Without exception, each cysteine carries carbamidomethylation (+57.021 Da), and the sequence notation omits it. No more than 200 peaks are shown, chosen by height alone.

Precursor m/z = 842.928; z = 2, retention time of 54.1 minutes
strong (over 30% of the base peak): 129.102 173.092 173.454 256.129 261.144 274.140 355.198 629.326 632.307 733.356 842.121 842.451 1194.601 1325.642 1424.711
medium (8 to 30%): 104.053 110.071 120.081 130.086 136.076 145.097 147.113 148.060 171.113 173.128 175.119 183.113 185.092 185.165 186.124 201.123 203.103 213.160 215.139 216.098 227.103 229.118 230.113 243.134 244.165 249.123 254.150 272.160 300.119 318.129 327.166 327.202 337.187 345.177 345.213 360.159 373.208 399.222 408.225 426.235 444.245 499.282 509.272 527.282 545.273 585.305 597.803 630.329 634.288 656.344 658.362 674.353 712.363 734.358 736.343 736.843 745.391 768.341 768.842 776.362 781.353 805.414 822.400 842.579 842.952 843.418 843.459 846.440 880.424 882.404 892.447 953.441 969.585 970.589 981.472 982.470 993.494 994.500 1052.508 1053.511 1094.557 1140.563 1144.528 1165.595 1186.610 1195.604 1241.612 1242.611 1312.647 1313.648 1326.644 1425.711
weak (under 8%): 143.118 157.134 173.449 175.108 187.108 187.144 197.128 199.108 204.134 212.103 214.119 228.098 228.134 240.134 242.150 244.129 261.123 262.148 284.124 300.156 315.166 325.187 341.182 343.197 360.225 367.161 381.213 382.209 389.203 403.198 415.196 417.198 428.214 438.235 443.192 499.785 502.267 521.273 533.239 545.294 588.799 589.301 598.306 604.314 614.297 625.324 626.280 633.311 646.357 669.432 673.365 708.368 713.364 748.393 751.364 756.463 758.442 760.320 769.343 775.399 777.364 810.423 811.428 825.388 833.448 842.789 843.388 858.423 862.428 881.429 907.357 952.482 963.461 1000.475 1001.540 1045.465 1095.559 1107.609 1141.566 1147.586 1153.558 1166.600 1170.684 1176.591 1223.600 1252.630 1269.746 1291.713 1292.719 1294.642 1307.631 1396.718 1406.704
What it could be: {"TATVATFTSGKEMVIE": "confident"}
Modifications: none | Formula: C73H121N17O26S | Intensity explained: 42% | Cleavages seen: 13 of 15 | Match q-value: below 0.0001 | Source protein: Hydrogenase-4 component H (hyfH, A0AA86E0E2) | Species: Sulfurospirillum multivorans | Order not shown by the fragments: T1-A2, K11-E12
Identified fragments: M immonium (104.053), F immonium (120.081), int VA-CO (143.118), a2+ (145.097), y1+ (148.060), int VA (171.113), b2+ (173.092), int TV-CO (173.128), int TV-H2O (183.113), int VI-CO (185.165), int GK (186.124), int TV (201.123), int VI (213.160), y2-H2O+ (243.134), int TF (249.123), int ATV-H2O (254.150), b3-H2O+ (256.129), y2+ (261.144), y2+ isotope (262.148), int ATV (272.160), b3+ (274.140), int GKE (315.166), int ATVA (343.197), a4+ (345.213), b4-H2O+ (355.198), int EMV (360.159), b4+ (373.208), b5-H2O+ (426.235), b5+ (444.245), b6-H2O+ (527.282), b6+ (545.294), b12-H2O++ (588.799), b12-H2O++ isotope (589.301), b12++ (597.803), b12++ isotope (598.306), b7-H2O+ (674.353), y6+ (748.393), b8-H2O+ (775.399), y7+ (805.414), b9-H2O+ (862.428), y8+ (892.447), y9+ (993.494), y9+ isotope (994.500), y10+ (1140.563), y10+ isotope (1141.566), a12+ (1166.600), b12-H2O+ (1176.591), b12+ (1194.601), b12+ isotope (1195.604), y11-H2O+ (1223.600), y11+ (1241.612), y11+ isotope (1242.611), y12-H2O+ (1294.642), b13-H2O+ (1307.631), y12+ (1312.647), y12+ isotope (1313.648), b13+ (1325.642), b13+ isotope (1326.644), a14+ (1396.718), b14-H2O+ (1406.704), b14+ (1424.711), b14+ isotope (1425.711)
Another precursor seems to contribute: TTDVTGSITLPEGTEM[Oxidation]VM[Oxidation]PGDNVK, charge 3, m/z 842.07; its peaks: y1+ (147.113), b2+ (203.103), b3+ (318.129), y3+ (360.225), b4+ (417.198), y6+ (629.326), y7+ (776.362)

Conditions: Organisms in this study: Sulfurospirillum multivorans and Sulfurospirillum cavolei NBRC 109482. Protease: trypsin. Spectra were recorded on Orbitrap Fusion using HCD fragmentation.